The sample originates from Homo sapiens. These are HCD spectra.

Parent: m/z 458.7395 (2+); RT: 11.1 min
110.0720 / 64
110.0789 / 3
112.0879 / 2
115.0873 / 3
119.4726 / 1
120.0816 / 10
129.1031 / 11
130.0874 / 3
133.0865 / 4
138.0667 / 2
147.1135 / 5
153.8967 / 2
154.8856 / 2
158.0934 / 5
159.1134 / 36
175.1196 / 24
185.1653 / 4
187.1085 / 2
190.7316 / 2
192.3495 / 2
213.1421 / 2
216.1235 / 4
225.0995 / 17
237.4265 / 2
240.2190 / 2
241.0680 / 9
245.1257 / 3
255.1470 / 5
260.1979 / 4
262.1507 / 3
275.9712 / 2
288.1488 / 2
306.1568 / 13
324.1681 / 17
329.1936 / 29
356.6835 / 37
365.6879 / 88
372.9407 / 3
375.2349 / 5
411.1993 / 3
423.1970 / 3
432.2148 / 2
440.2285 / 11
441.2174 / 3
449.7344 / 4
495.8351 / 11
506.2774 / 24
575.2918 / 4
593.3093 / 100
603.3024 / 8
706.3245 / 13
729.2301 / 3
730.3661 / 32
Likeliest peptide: SVHSMISR (confidence 0.99)
Elemental formula: C37H65N13O12S | Precursor mass error: +5.2 ppm | Cleavages seen: 6 of 7 | Protein: Protein-tyrosine sulfotransferase 1 (TPST1, O60507) | Location: 189-196 | Neutral mass: 915.464 Da | Order not shown by the fragments: S1-V2
Marked peaks: 175.1196 = y1+ +R | 262.1507 = y2+ +S | 375.2349 = y3+ +I | 506.2774 = y4+ +M | 593.3093 = y5+ +S | 730.3661 = y6+ +H | 365.6879 = y6++ | 187.1085 = b2+ +SV | 324.1681 = b3+ +H | 411.1993 = b4+ +S | 158.0934 = y1-NH3+ | 245.1257 = y2-NH3+ | 356.6835 = y6-H2O++ | 306.1568 = b3-H2O+ | 159.1134 = a2+ | 449.7344 = precursor-H2O++ | 225.0995 = int(HS) | 110.0720 = imm(H) | 112.0879 = imm(R-NH3)